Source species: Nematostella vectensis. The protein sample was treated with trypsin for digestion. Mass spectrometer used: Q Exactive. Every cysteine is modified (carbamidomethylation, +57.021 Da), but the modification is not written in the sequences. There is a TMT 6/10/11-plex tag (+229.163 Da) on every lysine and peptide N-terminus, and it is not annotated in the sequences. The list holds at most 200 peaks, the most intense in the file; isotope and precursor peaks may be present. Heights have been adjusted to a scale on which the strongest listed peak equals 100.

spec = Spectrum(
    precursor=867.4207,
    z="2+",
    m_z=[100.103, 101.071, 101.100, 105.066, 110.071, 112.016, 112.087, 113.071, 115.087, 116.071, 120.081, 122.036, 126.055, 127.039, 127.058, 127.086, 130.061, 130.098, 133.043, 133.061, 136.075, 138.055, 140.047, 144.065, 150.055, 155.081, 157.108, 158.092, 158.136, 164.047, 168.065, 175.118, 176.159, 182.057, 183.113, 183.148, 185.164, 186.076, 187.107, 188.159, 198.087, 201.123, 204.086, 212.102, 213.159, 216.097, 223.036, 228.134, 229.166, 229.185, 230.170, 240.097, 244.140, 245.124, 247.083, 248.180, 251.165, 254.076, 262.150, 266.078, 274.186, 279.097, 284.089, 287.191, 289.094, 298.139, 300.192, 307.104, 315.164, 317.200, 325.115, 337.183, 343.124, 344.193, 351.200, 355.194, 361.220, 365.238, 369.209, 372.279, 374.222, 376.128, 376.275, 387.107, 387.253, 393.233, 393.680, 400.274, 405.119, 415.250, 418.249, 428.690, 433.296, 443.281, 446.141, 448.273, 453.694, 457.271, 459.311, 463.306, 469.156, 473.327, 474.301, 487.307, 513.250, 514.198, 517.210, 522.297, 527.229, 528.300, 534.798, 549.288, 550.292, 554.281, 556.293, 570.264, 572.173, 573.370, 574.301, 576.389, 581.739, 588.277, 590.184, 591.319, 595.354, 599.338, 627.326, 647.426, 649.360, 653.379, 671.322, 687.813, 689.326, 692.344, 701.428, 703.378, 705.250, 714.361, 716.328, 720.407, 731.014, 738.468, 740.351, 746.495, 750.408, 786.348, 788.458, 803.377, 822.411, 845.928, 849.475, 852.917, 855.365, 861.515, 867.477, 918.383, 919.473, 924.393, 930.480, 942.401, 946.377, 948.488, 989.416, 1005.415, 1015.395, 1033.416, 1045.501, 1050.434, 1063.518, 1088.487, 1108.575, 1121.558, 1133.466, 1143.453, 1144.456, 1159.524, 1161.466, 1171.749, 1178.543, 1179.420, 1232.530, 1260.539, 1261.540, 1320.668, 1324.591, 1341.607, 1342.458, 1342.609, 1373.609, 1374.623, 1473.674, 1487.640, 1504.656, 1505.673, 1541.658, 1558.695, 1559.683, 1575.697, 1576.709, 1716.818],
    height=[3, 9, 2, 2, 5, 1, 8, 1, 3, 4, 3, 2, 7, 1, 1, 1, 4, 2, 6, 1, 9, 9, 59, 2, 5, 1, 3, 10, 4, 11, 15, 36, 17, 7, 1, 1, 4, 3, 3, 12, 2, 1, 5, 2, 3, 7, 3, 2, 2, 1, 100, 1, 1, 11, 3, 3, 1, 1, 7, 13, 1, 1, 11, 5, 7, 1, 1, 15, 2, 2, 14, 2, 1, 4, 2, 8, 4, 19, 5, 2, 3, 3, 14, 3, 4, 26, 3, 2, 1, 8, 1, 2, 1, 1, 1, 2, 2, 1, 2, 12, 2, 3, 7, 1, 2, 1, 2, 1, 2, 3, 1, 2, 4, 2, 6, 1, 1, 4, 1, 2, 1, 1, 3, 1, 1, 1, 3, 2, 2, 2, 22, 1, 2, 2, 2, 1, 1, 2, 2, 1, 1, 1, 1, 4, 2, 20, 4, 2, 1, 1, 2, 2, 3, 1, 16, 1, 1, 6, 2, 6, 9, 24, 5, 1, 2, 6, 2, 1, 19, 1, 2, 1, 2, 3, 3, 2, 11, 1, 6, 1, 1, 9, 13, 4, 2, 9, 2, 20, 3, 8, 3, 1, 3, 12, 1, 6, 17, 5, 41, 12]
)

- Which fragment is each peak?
  175.118 is y_1 +R; 262.150 is y_2 +S; 361.220 is y_3 +V; 474.301 is y_4 +L; 573.370 is y_5 +V; 701.428 is y_6 +Q; 788.458 is y_7 +S; 948.488 is y_8 +C; 1063.518 is y_9 +D; 1178.543 is y_10 +D; 1341.607 is y_11 +Y; 393.233 is b_1 +Y; 556.293 is b_2 +Y; 671.322 is b_3 +D; 786.348 is b_4 +D; 946.377 is b_5 +C; 1033.416 is b_6 +S; 1161.466 is b_7 +Q; 1260.539 is b_8 +V; 1373.609 is b_9 +L; 157.108 is y_1-H2O; 158.092 is y_1-NH3; 244.140 is y_2-H2O; 245.124 is y_2-NH3; 344.193 is y_3-NH3; 457.271 is y_4-NH3; 930.480 is y_8-H2O; 1045.501 is y_9-H2O; 1324.591 is y_11-NH3; 1015.395 is b_6-H2O; 1143.453 is b_7-H2O; 365.238 is a_1; 528.300 is a_2; 918.383 is a_5; 1005.415 is a_6; 1133.466 is a_7; 300.192 is internal LVS; 315.164 is internal SQV; 376.128 is internal CSQ; 101.071 is immonium Q; 112.087 is immonium R-NH3; 133.043 is immonium C(cam); 136.075 is immonium Y; 230.170 is intact tag; 1144.456 is b_7-H2O isotope; 1261.540 is b_8 isotope

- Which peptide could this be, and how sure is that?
  YYDDCSQVLVSR 99%

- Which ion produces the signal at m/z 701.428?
  Identity of m/z 701.428: y_6 - the last 6 residues (QVLVSR), charge 1+.

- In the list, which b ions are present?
  b1, b2, b3, b4, b5, b6, b7, b8 and b9.

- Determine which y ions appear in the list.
  y1, y2, y3, y4, y5, y6, y7, y8, y9, y10 and y11.